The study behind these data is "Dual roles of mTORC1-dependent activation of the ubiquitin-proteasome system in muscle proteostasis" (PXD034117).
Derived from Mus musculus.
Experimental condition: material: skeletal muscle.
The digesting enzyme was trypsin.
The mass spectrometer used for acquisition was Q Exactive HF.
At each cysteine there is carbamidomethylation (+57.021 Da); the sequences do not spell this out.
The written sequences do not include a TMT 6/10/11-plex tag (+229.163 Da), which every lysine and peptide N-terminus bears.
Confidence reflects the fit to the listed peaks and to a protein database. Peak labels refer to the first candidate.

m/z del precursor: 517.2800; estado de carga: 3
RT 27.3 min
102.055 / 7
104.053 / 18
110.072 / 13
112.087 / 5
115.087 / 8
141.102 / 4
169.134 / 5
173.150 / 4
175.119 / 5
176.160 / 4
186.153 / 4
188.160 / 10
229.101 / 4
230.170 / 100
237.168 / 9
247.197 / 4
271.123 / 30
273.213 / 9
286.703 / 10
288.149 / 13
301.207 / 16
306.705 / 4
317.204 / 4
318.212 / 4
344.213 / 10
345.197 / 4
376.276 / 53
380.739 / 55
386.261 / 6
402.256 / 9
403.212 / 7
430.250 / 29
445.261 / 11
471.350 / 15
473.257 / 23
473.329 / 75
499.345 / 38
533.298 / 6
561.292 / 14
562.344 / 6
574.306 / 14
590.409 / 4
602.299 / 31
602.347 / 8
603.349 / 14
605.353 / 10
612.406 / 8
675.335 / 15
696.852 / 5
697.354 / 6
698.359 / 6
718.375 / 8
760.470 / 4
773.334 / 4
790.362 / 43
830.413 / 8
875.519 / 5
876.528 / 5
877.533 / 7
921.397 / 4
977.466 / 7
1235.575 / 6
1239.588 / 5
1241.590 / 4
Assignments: 102.055 immonium E, 104.053 immonium M, 112.087 immonium R-NH3, 230.170 tag ion, 237.168 y2^2, 273.213 a1, 288.149 int(MR), 301.207 b1, 306.705 y3-NH3^2, 376.276 y1, 380.739 y4^2, 402.256 a2, 430.250 b2, 473.329 y2, 533.298 a3, 561.292 b3, 612.406 y3-NH3, 675.335 b4, 760.470 y4, 773.334 b5-NH3, 790.362 b5, 921.397 b6
Sequence: AEMNDMRPK (99%)
Chemical formula: C59[13C]8H114N16[15N]2O19S2; Theoretical neutral mass: 1548.8158 Da; Mass error: +1.5 ppm; Matched intensity: 56%; Bond coverage: 8 of 8; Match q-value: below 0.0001; From protein: Dystrophin (Dmd, P11531); Order taken from the database: none